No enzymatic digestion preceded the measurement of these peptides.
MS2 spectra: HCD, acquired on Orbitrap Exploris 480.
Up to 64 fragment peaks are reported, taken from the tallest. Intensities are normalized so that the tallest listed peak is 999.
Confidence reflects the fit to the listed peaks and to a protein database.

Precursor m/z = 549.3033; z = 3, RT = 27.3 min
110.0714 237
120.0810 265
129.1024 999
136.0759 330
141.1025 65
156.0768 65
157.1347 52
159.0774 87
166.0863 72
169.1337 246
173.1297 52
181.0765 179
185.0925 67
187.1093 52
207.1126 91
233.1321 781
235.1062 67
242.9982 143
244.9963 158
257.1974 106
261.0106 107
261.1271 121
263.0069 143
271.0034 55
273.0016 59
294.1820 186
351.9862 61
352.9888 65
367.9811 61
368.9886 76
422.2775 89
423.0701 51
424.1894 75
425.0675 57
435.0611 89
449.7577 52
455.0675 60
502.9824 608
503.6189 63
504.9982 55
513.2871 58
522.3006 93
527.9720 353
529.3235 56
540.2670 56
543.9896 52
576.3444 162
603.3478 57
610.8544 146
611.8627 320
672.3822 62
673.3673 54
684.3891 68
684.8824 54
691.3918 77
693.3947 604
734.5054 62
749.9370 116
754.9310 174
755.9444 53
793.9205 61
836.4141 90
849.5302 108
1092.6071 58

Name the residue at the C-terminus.
The residue is phenylalanine (F).

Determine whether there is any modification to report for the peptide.
Yes, report oxidation on M1.

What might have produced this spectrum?
  M(+15.99)IYASSKDAIKKKF (99%)

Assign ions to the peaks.
120.08 is immonium F, 136.08 is immonium Y, 166.09 is y1, 233.13 is a2, 261.13 is b2, 294.18 is y2, 422.28 is y3, 424.19 is b3, 527.97 is parent-CH4SO³⁺, 576.34 is y10²⁺, 603.35 is y11-NH3²⁺, 611.86 is y11²⁺, 684.39 is y12-H2O²⁺, 684.88 is y12-NH3²⁺, 693.39 is y12²⁺, 749.94 is y13²⁺

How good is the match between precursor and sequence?
The calculated m/z is 549.3042, so the error is -1.7 ppm.

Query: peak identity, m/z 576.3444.
The peak at m/z 576.3444 is the ion y10²⁺, which here means the last 10 residues (SSKDAIKKKF), charge 2+.

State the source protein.
Destrin (DSTN, P60981, Homo sapiens), residues 115 to 128 (other genes whose proteins hold it: 1).